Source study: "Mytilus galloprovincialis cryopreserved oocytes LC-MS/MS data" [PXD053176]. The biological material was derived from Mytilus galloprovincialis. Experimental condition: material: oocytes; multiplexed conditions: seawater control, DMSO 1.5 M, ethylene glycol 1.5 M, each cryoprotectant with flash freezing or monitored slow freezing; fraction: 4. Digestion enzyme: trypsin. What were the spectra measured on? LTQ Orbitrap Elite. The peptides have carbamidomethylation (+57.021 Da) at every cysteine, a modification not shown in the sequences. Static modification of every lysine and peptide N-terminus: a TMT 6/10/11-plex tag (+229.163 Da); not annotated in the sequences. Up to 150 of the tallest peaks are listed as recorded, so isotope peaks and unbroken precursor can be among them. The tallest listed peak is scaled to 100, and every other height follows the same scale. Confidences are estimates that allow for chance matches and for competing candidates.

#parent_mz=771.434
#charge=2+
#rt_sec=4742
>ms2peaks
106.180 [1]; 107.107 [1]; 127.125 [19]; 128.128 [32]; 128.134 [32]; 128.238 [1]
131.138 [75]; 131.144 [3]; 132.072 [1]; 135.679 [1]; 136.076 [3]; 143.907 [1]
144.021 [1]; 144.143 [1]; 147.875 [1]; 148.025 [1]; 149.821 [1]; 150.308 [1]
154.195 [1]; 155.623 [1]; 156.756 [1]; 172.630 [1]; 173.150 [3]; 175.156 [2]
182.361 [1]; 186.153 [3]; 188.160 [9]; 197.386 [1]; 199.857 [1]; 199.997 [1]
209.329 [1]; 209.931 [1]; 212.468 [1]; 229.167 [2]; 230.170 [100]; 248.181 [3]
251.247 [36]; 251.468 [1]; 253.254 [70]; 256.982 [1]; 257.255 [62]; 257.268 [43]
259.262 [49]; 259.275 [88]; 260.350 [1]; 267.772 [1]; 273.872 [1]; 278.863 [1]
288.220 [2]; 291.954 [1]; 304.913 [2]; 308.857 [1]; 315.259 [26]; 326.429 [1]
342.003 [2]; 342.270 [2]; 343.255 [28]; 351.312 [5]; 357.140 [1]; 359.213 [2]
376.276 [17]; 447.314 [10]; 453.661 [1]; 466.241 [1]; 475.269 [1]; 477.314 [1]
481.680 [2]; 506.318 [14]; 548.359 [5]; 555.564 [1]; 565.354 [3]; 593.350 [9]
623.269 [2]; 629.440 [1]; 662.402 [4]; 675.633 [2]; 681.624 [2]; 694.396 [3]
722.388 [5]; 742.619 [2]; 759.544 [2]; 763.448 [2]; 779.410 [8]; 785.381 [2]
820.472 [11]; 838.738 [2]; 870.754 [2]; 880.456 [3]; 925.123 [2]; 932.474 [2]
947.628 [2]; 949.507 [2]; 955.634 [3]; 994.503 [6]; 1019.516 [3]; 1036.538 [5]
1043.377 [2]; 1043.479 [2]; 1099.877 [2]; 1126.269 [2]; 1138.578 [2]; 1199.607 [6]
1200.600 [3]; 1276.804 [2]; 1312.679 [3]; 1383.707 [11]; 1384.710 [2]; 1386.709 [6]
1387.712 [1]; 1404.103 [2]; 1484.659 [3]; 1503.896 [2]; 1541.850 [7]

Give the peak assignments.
{"376.276": "y1", "447.314": "y2", "548.359": "y3", "662.402": "y4", "763.448": "y5", "820.472": "y6", "949.507": "y7", "1036.538": "y8", "1199.607": "y9", "343.255": "b1", "506.318": "b2", "593.350": "b3", "722.388": "b4", "779.410": "b5", "880.456": "b6", "994.503": "b7", "932.474": "y7-NH3", "1019.516": "y8-NH3", "315.259": "a1", "565.354": "a3", "694.396": "a4", "1541.850": "precursor", "136.076": "imm Y", "230.170": "cleaved tag", "127.125": "reporter", "128.128": "reporter", "128.134": "reporter", "131.138": "reporter", "131.144": "reporter"}

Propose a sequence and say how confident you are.
IYSEGTNTAK
Conf.: 0.99

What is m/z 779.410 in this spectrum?
The ion b5 accounts for m/z 779.410: the first 5 residues (IYSEG), charge 1+.

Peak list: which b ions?
b1, b2, b3, b4, b5, b6 and b7.